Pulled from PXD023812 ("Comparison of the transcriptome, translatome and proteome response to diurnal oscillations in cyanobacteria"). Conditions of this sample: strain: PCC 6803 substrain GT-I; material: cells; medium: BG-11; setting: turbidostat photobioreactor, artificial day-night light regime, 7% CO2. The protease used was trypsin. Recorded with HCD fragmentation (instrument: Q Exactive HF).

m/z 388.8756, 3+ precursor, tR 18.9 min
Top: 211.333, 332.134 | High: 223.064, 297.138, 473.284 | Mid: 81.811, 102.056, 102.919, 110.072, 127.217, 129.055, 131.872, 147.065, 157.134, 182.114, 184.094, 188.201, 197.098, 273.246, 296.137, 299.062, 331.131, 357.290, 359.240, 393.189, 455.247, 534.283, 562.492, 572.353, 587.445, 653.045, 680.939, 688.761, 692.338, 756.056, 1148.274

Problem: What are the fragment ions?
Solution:
* 102.056 = imm(E)
* 110.072 = imm(H)
* 197.098 = b4^2
* 296.137 = SAH internal
* 297.138 = b6^2
* 359.240 = y3
* 393.189 = b4
* 455.247 = y8^2
* 473.284 = y4
* 534.283 = y10^2
* 572.353 = y5
* 692.338 = b7

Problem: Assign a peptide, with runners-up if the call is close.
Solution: PSAHAEVNAIR (0.99)

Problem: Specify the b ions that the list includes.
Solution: b4, b6 and b7.

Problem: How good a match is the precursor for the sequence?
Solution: From the calculated m/z, 388.8755, an error of +0.2 ppm follows.

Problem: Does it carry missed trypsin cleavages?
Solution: No.